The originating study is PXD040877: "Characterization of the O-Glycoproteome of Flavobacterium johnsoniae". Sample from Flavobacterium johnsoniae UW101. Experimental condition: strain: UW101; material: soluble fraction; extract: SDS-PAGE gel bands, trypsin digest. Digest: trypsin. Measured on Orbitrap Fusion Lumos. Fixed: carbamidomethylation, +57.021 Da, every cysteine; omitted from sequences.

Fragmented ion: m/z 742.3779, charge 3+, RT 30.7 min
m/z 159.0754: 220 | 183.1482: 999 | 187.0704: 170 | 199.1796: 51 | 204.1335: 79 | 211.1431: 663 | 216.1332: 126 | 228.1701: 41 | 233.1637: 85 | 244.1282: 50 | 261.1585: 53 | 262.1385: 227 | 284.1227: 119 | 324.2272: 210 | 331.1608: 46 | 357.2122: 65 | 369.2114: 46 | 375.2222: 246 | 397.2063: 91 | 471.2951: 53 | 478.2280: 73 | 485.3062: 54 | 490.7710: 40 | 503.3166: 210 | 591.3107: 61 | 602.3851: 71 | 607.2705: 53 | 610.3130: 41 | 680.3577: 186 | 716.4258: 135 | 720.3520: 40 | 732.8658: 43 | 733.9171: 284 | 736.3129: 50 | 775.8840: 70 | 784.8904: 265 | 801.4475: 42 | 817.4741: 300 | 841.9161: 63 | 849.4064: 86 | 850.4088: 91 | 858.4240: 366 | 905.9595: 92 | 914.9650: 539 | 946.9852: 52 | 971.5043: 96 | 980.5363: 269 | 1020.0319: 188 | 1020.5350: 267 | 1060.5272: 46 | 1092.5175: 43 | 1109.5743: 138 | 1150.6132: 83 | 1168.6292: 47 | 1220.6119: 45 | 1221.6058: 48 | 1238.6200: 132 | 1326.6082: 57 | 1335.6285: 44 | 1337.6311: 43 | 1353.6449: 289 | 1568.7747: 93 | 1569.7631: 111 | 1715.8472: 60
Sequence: GEPIIFSKDEEYTNVKLDK [99%]
Elemental formula: C100H157N23O34 | Precursor error: -6.5 ppm | Matched intensity: 84% | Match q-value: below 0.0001 | From protein: acetyl-CoA C-acetyltransferase (Fjoh_4612, A5FB08) | Taxon: Flavobacterium johnsoniae | Measured neutral mass: 2224.112 Da | Residues the ladder does not order: G1-E2, S7-K8, D18-K19
Peak identities: {"y2": 262.14, "y3": 375.22, "y4": 503.32, "y5": 602.39, "y6": 716.43, "y7": 817.47, "y8": 980.54, "y8^2": 490.77, "y9": 1109.57, "y10": 1238.62, "y11": 1353.64, "y13": 1568.77, "y13^2": 784.89, "y14": 1715.85, "y14^2": 858.42, "y15^2": 914.97, "y16^2": 971.50, "y17^2": 1020.03, "y17^3": 680.36, "b2": 187.07, "b3": 284.12, "b4": 397.21, "y2-H2O": 244.13, "y3-H2O": 357.21, "y4-H2O": 485.31, "y10-H2O": 1220.61, "y11-H2O": 1335.63, "y12-NH3^2": 732.87, "y13-H2O^2": 775.88, "y15-H2O^2": 905.96, "a2": 159.08, "a4": 369.21, "internal PI-CO": 183.15, "internal PI": 211.14, "internal SK": 216.13, "internal VK": 228.17, "internal IF-CO": 233.16, "internal IF": 261.16, "internal PII": 324.23, "internal SKD": 331.16, "internal PIIF": 471.30, "internal FSKD": 478.23, "y17^2 isotope": 1020.54, "y10-H2O isotope": 1221.61}